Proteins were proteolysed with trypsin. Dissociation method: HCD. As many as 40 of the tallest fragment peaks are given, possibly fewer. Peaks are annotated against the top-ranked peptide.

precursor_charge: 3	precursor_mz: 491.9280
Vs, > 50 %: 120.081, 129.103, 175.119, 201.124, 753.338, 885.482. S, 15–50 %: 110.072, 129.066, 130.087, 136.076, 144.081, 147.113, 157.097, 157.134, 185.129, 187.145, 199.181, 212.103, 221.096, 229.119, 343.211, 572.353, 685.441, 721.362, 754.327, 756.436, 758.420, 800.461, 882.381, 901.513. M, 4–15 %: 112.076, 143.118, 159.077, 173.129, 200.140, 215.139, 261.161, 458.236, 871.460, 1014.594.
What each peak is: 175.119 is y1; 343.211 is y3; 572.353 is y5; 685.441 is y6; 800.461 is y7; 901.513 is y8; 1014.594 is y9; 221.096 is a2
Match: M(ox)TPNITDITKPAR
Reliability: 99%
Formula: C62H108N18O21S | Calculated monoisotopic mass: 1472.7657 Da | Share of listed intensity explained: 21% | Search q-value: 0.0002 | Precursor neutral mass: 1472.762 Da | Residues the ladder does not order: M1-N4, T9-K10, P11-A12